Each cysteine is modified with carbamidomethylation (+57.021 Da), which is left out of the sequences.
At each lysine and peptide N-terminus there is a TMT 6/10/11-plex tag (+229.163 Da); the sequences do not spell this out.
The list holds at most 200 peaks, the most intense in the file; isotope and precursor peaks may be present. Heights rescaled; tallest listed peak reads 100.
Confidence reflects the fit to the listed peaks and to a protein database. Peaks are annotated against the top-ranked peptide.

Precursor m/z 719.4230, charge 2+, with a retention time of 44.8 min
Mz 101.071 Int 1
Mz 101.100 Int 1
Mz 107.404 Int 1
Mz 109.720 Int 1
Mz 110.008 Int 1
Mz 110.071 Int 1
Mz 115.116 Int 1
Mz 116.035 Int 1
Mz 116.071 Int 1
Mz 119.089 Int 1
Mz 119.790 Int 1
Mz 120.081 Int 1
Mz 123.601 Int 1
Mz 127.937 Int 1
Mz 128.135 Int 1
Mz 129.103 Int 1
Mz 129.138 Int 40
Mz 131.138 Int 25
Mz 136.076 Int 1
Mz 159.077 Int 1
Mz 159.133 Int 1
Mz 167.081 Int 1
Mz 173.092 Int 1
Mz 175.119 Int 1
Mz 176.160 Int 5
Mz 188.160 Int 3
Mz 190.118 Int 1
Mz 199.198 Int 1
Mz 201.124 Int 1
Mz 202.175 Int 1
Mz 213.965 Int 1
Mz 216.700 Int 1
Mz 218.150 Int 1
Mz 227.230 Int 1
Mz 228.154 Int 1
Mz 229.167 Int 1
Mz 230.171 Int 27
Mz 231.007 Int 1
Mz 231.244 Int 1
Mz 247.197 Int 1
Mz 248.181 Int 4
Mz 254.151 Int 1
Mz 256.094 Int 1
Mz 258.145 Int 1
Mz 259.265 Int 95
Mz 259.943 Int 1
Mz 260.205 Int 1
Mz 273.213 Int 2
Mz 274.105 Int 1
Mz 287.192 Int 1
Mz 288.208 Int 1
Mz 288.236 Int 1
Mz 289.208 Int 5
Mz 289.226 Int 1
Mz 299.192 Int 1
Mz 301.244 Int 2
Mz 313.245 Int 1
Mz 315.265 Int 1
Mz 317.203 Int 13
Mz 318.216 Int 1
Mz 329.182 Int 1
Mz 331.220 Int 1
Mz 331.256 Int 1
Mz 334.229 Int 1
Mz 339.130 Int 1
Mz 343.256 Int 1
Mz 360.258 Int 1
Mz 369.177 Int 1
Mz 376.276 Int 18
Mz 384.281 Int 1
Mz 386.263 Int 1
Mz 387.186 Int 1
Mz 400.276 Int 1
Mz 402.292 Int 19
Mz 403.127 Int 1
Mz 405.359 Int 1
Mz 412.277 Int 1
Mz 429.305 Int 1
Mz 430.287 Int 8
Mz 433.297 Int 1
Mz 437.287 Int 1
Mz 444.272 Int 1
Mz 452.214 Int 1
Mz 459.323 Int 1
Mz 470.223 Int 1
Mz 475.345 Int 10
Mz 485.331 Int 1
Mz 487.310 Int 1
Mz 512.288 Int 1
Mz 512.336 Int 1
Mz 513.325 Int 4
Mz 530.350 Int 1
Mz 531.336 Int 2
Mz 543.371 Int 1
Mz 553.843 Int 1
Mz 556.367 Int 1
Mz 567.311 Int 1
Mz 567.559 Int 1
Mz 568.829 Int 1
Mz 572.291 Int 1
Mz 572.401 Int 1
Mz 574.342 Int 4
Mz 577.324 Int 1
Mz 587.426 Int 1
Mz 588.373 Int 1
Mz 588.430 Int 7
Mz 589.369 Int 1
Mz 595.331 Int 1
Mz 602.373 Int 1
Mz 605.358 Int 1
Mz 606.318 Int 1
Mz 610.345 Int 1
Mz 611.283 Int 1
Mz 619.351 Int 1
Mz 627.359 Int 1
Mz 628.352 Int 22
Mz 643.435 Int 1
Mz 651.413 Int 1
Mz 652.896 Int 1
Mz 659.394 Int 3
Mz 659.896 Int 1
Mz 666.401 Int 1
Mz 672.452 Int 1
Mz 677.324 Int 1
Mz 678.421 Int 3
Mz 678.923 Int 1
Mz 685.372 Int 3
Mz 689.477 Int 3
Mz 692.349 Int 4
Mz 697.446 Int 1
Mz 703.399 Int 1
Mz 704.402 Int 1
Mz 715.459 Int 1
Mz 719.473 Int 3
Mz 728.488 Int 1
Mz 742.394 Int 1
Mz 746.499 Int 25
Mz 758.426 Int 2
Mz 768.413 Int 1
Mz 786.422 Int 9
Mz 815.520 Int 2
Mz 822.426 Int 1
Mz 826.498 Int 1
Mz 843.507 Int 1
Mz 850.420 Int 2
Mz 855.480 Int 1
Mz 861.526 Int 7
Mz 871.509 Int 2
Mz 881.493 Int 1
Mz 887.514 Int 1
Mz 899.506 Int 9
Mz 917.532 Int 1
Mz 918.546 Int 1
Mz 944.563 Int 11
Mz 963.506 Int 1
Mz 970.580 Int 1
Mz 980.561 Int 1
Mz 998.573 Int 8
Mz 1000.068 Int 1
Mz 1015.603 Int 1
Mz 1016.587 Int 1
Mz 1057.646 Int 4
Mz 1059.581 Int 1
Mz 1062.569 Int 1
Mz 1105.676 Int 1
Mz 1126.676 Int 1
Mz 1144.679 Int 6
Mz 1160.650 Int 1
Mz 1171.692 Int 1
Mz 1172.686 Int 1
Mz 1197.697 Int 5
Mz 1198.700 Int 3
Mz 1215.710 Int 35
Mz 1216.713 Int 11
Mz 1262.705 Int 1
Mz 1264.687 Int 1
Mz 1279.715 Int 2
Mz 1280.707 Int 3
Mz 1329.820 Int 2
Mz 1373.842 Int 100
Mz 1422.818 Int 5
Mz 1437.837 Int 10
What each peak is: 129.138 -> reporter | 230.171 -> tag ion | 746.499 -> y5 | 131.138 -> reporter | 628.352 -> b4-CH4SO | 402.292 -> a2 | 376.276 -> y1 | 317.203 -> b1 | 944.563 -> y7-CH4SO | 475.345 -> y2 | 1437.837 -> parent | 786.422 -> b6-CH4SO | 899.506 -> b7-CH4SO | 998.573 -> b8-CH4SO | 430.287 -> b2 | 861.526 -> y6 | 588.430 -> y3 | 289.208 -> a1 | 513.325 -> b3-CH4SO | 1057.646 -> y8-CH4SO | 692.349 -> b4 | 685.372 -> b5-CH4SO | 689.477 -> y4 | 850.420 -> b6 | 963.506 -> b7 | 728.488 -> y5-H2O | 412.277 -> b2-H2O | 672.452 -> y4-NH3 | 577.324 -> b3 | 1062.569 -> b8 | 822.426 -> a6 | 843.507 -> y6-H2O | 128.135 -> reporter | 274.105 -> internal DGT | 387.186 -> internal DGTI | 256.094 -> internal DGT-H2O
Putative peptide: SIM[+15.9949]DGTIVK, probability 99%
Calculated mass: 1436.8314 Da
Precursor error: -0.0 ppm
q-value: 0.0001
Protein: Putative efflux system component YhbJ (yhbJ, O31593)
Residues: 98-106
Species: Bacillus subtilis

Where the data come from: Species of origin: Bacillus subtilis PY79. Recorded for this sample: strain: PY79; material: mature spores; extract: high pH reversed-phase peptide fraction; fraction: 5. Digest: trypsin. Instrument = Orbitrap Fusion.